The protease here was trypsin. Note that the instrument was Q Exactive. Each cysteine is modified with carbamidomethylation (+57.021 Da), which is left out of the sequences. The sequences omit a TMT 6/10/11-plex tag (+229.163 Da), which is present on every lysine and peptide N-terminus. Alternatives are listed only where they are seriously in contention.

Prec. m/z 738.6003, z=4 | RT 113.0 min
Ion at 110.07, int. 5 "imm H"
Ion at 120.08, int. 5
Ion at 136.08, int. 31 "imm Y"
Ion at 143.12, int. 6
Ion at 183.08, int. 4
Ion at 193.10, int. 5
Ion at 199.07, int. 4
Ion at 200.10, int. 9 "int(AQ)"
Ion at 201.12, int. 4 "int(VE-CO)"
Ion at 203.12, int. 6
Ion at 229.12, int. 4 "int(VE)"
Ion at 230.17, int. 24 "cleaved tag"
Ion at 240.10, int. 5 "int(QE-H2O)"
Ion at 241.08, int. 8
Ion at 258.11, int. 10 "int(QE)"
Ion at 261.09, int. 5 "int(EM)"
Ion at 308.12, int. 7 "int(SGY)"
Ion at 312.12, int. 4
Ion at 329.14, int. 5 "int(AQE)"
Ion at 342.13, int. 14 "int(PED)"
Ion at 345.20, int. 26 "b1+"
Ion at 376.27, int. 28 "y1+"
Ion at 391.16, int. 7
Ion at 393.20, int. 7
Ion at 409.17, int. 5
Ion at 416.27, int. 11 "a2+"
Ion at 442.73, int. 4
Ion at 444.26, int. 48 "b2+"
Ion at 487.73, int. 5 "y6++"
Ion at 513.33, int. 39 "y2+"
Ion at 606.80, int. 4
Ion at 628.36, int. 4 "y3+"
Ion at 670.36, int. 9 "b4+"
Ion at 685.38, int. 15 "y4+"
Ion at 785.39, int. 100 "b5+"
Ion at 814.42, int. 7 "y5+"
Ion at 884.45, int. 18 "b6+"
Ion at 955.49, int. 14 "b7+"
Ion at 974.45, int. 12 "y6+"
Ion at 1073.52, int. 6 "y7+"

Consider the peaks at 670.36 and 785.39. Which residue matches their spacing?
Gap: 115.03 | Match: aspartate (D) | Residue mass: 115.03

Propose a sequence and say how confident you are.
DVPEDVAQEMVESGYVCEGDHK 99%

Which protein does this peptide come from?
Serine/threonine-protein kinase WNK1 (WNK1, Q9H4A3), residues 531 to 552.

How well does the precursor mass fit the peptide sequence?
Referenced to the computed m/z of 738.6005, the error is -0.3 ppm.